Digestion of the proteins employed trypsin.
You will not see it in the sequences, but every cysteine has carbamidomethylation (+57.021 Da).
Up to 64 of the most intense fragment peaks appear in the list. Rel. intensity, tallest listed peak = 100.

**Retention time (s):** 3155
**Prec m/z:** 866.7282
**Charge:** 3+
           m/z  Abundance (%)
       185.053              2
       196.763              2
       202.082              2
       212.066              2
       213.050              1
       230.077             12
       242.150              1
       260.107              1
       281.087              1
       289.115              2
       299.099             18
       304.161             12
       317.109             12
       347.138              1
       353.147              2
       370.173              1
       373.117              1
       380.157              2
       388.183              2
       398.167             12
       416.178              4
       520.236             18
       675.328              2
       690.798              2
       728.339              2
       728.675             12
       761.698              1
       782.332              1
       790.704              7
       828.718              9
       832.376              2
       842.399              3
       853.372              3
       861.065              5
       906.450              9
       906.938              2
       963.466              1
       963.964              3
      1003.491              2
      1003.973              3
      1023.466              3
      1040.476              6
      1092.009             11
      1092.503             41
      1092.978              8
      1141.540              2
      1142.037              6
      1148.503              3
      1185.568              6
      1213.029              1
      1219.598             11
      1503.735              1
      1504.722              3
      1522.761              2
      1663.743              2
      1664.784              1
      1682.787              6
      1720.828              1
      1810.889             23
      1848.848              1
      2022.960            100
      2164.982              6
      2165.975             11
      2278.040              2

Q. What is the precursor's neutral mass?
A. (m/z − 1.00728) × 3 = 2597.163 Da.

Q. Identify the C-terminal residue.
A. Arginine, written R.

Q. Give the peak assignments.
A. {"304.16": "y2", "520.24": "y4", "782.33": "y6", "853.37": "y7", "1023.47": "y9", "1219.60": "y11", "1522.76": "y13", "1682.79": "y14", "1810.89": "y15", "963.47": "y16^2", "2022.96": "y17", "1092.01": "y18^2", "1141.54": "y19^2", "230.08": "b2", "317.11": "b3", "416.18": "b4", "2165.98": "b19", "1664.78": "y14-H2O", "2164.98": "y18-H2O", "212.07": "b2-H2O", "213.05": "b2-NH3", "299.10": "b3-H2O", "398.17": "b4-H2O", "202.08": "a2", "289.12": "a3", "388.18": "a4", "242.15": "GLA internal", "260.11": "VC internal", "347.14": "SVC internal", "373.12": "CPD internal"}

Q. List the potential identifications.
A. DNSVCPDKCFRPVGLAFDSEER
P(correct): 99%